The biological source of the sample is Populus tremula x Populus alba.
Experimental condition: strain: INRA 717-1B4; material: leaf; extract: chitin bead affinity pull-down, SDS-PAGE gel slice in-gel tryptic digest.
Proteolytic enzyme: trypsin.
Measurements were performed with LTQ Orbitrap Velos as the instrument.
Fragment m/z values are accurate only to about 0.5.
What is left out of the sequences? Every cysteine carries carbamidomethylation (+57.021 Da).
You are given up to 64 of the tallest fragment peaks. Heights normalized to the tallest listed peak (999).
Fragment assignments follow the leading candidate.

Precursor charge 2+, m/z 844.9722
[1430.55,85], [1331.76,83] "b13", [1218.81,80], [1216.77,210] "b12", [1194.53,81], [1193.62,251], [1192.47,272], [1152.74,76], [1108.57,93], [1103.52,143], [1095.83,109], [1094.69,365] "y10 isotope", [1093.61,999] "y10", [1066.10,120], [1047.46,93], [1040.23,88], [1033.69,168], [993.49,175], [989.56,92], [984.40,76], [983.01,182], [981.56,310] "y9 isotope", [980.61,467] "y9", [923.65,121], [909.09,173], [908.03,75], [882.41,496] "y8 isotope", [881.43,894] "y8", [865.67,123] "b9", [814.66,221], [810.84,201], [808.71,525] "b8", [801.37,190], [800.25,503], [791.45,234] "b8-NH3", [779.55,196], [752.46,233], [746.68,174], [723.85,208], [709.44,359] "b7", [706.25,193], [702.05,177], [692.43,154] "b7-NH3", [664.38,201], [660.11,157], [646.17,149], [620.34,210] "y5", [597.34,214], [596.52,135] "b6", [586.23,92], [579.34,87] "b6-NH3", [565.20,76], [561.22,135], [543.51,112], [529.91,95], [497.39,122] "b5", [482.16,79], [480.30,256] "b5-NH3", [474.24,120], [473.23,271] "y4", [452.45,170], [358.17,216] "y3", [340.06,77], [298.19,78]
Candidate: GLVNLVIVGGFFDPNK (0.99)
Modifications: none
Chemical formula: C80H125N19O21
Calculated mass: 1687.9297 Da
Precursor mass error: +0.1 ppm
Matched intensity: 50%
Bonds covered: 8 of 15
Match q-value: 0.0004
Order taken from the database: G1-L5, G10-F11, P14-K16